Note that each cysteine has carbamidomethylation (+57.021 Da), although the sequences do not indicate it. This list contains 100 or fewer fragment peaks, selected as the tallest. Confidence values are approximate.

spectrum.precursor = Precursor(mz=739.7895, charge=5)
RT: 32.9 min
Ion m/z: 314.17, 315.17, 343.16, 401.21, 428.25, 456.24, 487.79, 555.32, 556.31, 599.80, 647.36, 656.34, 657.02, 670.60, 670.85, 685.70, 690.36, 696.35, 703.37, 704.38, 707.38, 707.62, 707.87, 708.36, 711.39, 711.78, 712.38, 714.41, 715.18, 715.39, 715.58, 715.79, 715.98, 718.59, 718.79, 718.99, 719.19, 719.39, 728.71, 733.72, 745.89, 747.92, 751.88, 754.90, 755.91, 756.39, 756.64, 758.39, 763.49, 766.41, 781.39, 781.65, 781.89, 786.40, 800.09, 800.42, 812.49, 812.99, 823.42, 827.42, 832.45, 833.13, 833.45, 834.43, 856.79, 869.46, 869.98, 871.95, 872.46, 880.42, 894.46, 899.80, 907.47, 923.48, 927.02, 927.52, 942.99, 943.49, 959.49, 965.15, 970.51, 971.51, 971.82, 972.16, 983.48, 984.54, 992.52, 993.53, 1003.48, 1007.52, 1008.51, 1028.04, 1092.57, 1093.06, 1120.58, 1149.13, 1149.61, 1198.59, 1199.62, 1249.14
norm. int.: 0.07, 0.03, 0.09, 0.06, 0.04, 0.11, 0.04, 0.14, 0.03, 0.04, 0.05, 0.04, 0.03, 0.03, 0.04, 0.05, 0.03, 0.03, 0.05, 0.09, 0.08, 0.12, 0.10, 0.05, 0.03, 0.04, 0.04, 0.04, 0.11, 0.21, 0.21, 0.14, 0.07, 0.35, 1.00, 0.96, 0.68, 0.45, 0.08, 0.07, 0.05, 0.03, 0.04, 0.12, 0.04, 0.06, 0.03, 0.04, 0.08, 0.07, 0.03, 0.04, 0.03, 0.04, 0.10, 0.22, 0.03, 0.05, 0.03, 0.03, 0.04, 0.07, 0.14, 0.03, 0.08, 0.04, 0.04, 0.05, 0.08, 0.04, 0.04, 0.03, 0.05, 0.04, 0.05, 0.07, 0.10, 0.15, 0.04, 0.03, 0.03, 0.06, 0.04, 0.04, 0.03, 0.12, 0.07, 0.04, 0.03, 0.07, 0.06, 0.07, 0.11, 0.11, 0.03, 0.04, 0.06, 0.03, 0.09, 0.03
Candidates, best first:
#1 AAAELVTQGGTQAVTLEAVAAHAGVTK[+226.0776]GGLQHHFK | very low, 35%
Precursor neutral mass: 3693.911 Da
Marked peaks: a4 315.17; b4 343.16; a5 428.25; b5 456.24; b6 555.32; y18(3+) 685.70; y5 696.35; y19(3+) 728.71; y20(3+) 766.41; y21(3+) 800.09; y21(3+) isotope 800.42; b9-H2O 823.42; y23(3+) 856.79; y14(2+) 871.95; y14(2+) isotope 872.46; y15(2+) 907.47; y8 923.48; y16(2+) 942.99; y16(2+) isotope 943.49; y17(2+) 992.52; y18(2+) 1028.04; y19(2+) 1092.57; b13 1198.59; y21(2+) 1199.62; y22(2+) 1249.14

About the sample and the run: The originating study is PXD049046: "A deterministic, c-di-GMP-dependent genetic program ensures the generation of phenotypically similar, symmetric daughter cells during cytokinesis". The sample is from Myxococcus xanthus. Sample details: material: cells; treatment: biotin 100 µM and cephalexin 35 µg/ml; time: 4 h; medium: 1% CTT liquid medium; extract: streptavidin enrichment of biotinylated proteins, on-bead tryptic digest. Proteins were proteolysed with trypsin. Note that the data were acquired on Orbitrap Exploris 480 with HCD fragmentation.